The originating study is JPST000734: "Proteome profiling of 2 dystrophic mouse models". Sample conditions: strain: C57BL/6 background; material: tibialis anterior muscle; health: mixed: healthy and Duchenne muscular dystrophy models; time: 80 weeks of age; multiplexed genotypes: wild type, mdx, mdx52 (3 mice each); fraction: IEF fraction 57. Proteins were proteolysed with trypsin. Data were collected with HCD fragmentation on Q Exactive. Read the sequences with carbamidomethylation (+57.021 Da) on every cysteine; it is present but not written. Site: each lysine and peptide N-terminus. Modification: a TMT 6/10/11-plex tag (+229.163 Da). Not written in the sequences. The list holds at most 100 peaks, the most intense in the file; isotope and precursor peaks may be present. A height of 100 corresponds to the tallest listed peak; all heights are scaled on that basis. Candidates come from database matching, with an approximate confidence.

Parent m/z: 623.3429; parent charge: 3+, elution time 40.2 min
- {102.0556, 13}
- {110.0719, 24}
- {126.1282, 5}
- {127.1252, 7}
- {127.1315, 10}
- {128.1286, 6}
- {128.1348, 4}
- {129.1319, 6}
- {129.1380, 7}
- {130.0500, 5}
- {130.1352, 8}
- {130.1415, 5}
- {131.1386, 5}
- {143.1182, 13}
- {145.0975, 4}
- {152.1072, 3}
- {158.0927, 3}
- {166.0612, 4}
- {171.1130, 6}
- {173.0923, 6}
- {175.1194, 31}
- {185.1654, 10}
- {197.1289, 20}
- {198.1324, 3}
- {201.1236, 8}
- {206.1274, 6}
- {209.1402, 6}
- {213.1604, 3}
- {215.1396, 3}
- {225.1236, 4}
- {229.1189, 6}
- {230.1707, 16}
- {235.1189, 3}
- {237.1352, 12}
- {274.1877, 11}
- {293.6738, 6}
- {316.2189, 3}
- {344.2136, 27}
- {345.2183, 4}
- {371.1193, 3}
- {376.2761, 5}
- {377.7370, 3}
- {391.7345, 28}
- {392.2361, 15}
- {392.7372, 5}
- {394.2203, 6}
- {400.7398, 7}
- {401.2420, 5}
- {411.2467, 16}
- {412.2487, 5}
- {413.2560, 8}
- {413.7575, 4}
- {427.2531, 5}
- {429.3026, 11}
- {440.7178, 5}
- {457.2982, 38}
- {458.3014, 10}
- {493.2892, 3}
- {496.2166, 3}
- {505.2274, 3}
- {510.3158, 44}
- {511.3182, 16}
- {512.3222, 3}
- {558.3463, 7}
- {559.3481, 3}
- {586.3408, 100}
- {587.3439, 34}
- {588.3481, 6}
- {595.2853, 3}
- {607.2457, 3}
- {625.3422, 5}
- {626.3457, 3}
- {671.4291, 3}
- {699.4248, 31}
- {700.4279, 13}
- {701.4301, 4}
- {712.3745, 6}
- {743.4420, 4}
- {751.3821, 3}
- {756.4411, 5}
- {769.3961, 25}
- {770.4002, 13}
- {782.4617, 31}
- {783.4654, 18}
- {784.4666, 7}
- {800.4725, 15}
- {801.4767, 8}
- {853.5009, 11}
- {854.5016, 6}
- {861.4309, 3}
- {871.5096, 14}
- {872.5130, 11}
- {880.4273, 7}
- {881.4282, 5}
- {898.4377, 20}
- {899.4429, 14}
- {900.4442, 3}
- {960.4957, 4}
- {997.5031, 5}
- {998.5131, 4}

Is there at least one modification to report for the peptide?
Negative.

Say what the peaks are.
102.0556 imm. E; 110.0719 imm. H; 126.1282 tag reporter; 127.1252 tag reporter; 127.1315 tag reporter; 128.1286 tag reporter; 128.1348 tag reporter; 129.1319 tag reporter; 129.1380 tag reporter; 130.1352 tag reporter; 130.1415 tag reporter; 131.1386 tag reporter; 143.1182 AV-CO internal; 145.0975 TA-CO internal; 158.0927 y1-NH3; 171.1130 AV internal; 173.0923 TA internal; 175.1194 y1; 197.1289 LT-H2O internal; 198.1324 LT-H2O internal isotope; 201.1236 VE-CO internal; 206.1274 y3 2+; 209.1402 VH-CO internal; 215.1396 LT internal; 229.1189 VE internal; 230.1707 cleaved tag; 237.1352 VH internal; 274.1877 y2; 316.2189 a1; 344.2136 b1; 345.2183 b1 isotope; 394.2203 y3-NH3; 411.2467 y3; 412.2487 y3 isotope; 429.3026 a2; 440.7178 y8-H2O 2+; 457.2982 b2; 458.3014 b2 isotope; 493.2892 y4-NH3; 510.3158 y4; 511.3182 y4 isotope; 512.3222 y4 2nd isotope; 558.3463 a3; 559.3481 a3 isotope; 586.3408 b3; 587.3439 b3 isotope; 588.3481 b3 2nd isotope; 625.3422 y5; 626.3457 y5 isotope; 671.4291 a4; 699.4248 b4; 700.4279 b4 isotope; 701.4301 b4 2nd isotope; 712.3745 y6; 751.3821 y7-H2O; 769.3961 y7; 770.4002 y7 isotope; 782.4617 b5-H2O; 783.4654 b5-H2O isotope; 784.4666 b5-H2O 2nd isotope; 800.4725 b5; 801.4767 b5 isotope; 853.5009 b6-H2O; 854.5016 b6-H2O isotope; 871.5096 b6; 872.5130 b6 isotope; 880.4273 y8-H2O; 881.4282 y8-H2O isotope; 898.4377 y8; 899.4429 y8 isotope; 900.4442 y8 2nd isotope; 997.5031 y9; 998.5131 y9 isotope

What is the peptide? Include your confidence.
  NLELTAVEGSDVHVR	confident

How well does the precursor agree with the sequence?
Theoretical m/z = 623.3407, thus error = +3.6 ppm.

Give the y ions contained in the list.
y1, y2, y3, y4, y5, y6, y7, y8 and y9.

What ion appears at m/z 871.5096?
m/z 871.5096: b6, the first 6 residues (NLELTA), charge 1+.

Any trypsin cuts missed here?
The peptide contains none.